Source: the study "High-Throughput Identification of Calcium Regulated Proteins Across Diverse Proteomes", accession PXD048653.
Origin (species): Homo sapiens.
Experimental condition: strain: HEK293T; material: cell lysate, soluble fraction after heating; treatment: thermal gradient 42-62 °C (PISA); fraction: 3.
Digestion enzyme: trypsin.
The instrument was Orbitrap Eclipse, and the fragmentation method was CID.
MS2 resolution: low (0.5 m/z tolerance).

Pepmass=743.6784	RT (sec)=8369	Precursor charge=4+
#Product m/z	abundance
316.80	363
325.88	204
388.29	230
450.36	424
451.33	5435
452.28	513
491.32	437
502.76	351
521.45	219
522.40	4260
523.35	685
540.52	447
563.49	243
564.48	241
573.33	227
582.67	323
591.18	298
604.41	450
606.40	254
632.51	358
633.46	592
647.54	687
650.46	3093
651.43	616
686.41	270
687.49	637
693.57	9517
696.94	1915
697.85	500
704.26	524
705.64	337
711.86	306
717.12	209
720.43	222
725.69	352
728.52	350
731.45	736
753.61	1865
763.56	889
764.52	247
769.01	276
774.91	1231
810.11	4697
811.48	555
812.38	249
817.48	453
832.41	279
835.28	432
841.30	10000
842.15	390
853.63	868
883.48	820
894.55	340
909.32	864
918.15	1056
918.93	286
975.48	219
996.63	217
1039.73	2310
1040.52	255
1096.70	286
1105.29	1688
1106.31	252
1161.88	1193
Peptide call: [+304.2071]-K[+304.2071]AQEVEVLLSENEMLQAK[+304.2071]
Confidence: 0.99
Next best: none in contention
PTMs: a TMTpro tag on the N-terminus, a TMTpro tag on K1 and a TMTpro tag on K18 | Molecular formula: C112[13C]21H226N26[15N]6O40S | Theoretical neutral mass: 2970.6881 Da | Bonds covered: 10 of 17 | From protein: GRIP1-associated protein 1 (GRIPAP1, Q4V328) | Species: Homo sapiens | Observed mass: 2970.684 Da | Stretches of unproven order: K1-V7, N12-E13
Fragment ions: 451.33 y1, 452.28 y1 iso1, 522.40 y2, 523.35 y2 iso1, 650.46 y3, 651.43 y3 iso1, 696.94 b7 2+, 753.61 b8 2+, 763.56 y4, 764.52 y4 iso1, 810.11 b9 2+, 853.63 b10 2+, 894.55 y5, 909.32 b11-H2O 2+, 918.15 b11 2+, 1039.73 b13 2+, 1105.29 b14 2+, 1161.88 b15 2+